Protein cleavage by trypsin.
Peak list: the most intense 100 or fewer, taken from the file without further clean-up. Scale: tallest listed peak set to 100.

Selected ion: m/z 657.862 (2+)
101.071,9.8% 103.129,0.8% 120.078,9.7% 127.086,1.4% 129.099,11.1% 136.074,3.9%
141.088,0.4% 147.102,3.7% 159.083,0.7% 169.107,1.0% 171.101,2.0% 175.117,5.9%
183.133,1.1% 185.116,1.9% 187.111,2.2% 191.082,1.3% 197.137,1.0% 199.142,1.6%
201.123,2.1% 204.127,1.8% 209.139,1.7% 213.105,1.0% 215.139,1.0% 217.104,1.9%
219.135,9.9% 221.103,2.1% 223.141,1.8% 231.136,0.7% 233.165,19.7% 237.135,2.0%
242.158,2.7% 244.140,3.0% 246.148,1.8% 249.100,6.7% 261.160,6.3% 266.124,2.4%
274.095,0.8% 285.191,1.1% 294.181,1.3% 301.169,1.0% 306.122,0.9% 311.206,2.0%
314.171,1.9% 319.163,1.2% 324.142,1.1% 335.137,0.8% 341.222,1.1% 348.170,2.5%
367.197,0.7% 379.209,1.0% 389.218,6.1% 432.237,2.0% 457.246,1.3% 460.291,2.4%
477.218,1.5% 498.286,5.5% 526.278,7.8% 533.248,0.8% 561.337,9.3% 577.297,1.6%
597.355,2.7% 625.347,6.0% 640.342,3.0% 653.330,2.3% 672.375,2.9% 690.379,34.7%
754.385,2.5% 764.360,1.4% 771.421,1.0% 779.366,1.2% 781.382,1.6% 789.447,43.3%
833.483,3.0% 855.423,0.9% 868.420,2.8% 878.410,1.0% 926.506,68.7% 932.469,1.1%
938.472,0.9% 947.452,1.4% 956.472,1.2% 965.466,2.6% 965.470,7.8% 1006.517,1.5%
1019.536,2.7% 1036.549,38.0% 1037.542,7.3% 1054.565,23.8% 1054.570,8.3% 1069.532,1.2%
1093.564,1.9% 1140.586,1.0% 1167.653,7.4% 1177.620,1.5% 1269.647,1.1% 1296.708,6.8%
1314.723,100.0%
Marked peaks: 175.12 -> y1 +R, 460.29 -> y4 +TLA, 561.34 -> y5 +T, 690.38 -> y6 +E, 789.45 -> y7 +V, 926.51 -> y8 +H, 1054.57 -> y9 +Q, 1167.65 -> y10 +I, 261.16 -> b2 +FI, 389.22 -> b3 +Q, 526.28 -> b4 +H, 625.35 -> b5 +V, 754.39 -> b6 +E, 1036.55 -> y9-H2O, 938.47 -> b8-H2O, 233.17 -> a2, 498.29 -> a4, 597.36 -> a5, 1314.72 -> prec, 209.14 -> internal HV-CO, 215.14 -> internal TL, 237.14 -> internal HV, 266.12 -> internal QH, 379.21 -> internal IQH, 101.07 -> immonium Q
Peptide call: FIQHVETTLAR, near certain, 99%
Modifications: none
Intensity explained: 70%
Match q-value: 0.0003
Neutral mass: 1313.709 Da
Residues whose order the peaks leave open: T8-A10